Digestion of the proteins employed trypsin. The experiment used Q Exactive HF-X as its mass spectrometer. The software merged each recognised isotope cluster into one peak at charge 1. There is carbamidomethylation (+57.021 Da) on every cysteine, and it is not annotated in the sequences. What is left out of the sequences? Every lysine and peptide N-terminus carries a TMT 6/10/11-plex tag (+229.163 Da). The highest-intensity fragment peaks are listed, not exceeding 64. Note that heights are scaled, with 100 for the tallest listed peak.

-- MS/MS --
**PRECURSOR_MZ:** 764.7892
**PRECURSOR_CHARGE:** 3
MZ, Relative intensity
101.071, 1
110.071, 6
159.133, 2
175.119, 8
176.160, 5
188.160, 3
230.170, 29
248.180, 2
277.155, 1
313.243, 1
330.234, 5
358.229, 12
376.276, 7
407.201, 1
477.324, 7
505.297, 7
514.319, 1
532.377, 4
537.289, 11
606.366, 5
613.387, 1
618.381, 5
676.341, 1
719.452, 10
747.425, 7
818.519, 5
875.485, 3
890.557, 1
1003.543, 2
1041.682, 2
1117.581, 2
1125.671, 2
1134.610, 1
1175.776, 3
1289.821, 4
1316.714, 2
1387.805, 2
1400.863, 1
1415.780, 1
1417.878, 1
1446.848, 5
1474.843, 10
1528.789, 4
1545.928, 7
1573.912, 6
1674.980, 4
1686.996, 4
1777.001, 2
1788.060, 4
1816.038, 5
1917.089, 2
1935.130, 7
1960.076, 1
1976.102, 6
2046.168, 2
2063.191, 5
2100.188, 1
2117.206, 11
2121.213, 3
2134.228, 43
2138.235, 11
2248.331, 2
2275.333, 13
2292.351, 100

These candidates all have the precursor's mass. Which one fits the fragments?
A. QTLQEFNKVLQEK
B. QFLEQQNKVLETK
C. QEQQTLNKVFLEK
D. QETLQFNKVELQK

The answer is B, QFLEQQNKVLETK.

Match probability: 0.99
Fragment ions:
101.071: imm. Q
230.170: cleaved tag
330.234: a1
358.229: b1
376.276: y1
477.324: y2
505.297: b2
606.366: y3
618.381: b3
719.452: y4
747.425: b4
818.519: y5
875.485: b5
1003.543: b6
1117.581: b7
1175.776: y6
1289.821: y7
1400.863: y8-NH3
1417.878: y8
1446.848: a8
1474.843: b8
1545.928: y9
1573.912: b9
1674.980: y10
1686.996: b10
1788.060: y11
1816.038: b11
1917.089: b12
1935.130: y12
2292.351: precursor